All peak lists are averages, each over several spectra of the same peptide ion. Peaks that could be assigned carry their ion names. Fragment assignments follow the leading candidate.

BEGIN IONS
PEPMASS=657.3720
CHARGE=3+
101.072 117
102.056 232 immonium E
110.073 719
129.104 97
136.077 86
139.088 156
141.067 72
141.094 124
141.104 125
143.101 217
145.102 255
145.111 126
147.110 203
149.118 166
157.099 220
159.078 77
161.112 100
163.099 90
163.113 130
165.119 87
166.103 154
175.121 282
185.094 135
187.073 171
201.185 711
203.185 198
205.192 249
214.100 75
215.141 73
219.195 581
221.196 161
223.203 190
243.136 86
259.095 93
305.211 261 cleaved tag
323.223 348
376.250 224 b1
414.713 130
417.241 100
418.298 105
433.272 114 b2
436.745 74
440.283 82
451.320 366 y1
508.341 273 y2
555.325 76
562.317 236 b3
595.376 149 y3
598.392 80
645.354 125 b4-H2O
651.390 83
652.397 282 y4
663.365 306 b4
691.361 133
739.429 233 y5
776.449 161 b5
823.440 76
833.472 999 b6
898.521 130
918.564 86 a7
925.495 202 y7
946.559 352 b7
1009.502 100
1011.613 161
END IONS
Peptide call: (+304.21)-AGETLGIVGESGSGK(+304.21)
Chance of being right: 0.70
Competing matches: (+304.21)-AGETLGLVGESGSGK(+304.21) 0.25
I/L variants: identical fragment masses.

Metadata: Sample: Escherichia coli. Fragmentation used: HCD.